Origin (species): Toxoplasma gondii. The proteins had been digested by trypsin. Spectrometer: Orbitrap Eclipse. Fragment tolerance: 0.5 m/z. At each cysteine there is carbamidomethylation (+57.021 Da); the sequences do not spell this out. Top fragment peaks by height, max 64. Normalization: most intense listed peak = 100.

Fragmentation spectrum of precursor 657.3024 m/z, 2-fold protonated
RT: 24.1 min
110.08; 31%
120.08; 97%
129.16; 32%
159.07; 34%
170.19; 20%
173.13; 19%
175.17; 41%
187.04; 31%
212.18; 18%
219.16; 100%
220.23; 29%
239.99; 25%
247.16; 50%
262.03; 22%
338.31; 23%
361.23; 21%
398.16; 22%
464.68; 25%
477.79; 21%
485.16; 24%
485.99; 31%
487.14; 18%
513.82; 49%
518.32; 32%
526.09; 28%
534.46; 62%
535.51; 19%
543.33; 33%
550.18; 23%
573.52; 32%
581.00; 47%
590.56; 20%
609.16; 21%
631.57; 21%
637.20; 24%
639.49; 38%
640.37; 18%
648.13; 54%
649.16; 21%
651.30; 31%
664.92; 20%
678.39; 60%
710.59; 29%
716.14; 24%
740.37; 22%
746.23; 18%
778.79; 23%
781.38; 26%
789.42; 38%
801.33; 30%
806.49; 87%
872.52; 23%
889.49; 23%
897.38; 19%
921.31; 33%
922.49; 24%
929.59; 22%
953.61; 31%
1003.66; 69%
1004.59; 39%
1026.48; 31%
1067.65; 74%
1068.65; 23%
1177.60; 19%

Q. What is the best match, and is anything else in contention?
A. FVNM[Oxidation]QCETLR - 99%

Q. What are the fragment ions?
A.
219.16 → a(2)
806.49 → y(6)
1067.65 → y(8)
534.46 → y(8) 2+
678.39 → y(5)
648.13 → prec-H2O 2+
247.16 → b(2)
175.17 → y(1)
518.32 → y(4)
1026.48 → b(8)
953.61 → y(7)
1068.65 → y(8) iso1
361.23 → b(3)
897.38 → a(7)

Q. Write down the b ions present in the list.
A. b2, b3 and b8.

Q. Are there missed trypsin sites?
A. Count: 0.

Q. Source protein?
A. B-box zinc finger domain-containing protein (TGME49_271880, S8EYN4), residues 316 to 325.

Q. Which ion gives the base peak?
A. m/z 219.16 corresponds to a(2), i.e. the first 2 residues (FV), charge 1+, minus CO.